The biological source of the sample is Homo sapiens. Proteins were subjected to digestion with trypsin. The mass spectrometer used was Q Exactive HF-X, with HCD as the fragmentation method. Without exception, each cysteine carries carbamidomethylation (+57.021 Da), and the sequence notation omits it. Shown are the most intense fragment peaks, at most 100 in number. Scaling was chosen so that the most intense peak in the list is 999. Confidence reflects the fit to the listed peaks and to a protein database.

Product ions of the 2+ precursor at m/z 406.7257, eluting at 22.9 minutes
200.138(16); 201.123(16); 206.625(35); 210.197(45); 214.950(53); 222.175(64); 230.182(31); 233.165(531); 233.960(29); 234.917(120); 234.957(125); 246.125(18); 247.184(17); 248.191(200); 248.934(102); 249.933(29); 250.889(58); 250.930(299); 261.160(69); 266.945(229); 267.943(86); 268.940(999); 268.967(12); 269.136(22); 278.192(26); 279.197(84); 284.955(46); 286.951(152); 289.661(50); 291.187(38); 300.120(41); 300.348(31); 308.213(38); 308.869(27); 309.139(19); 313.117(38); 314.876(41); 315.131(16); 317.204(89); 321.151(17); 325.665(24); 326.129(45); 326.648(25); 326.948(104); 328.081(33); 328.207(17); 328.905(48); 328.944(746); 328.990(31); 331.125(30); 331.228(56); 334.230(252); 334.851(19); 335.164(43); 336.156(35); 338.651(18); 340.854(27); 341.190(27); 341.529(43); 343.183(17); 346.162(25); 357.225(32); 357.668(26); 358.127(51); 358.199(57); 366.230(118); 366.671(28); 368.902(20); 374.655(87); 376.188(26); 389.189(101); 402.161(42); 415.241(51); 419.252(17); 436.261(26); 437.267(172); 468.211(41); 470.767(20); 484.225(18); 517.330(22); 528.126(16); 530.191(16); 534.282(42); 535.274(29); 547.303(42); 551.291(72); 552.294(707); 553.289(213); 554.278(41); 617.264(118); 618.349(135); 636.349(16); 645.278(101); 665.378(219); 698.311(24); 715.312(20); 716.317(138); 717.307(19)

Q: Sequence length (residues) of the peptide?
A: 8 residues long.

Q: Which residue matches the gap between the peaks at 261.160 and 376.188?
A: Gap 115.028: aspartate (D), residue mass 115.027.

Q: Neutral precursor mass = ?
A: Neutral mass = 2 × (m/z − 1.00728) = 811.437 Da.

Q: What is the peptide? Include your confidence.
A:
- FLDASGAK[+4.0251], probability 0.99

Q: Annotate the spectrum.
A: y6+ at 552.294; a2+ at 233.165; y7+ at 665.378; y5+ at 437.267; y4+ at 366.230; y3+ at 279.197; b2+ at 261.160; y2+ at 222.175; y6-H2O+ at 534.282; int(DASG) at 331.125; b3+ at 376.188; y5-H2O+ at 419.252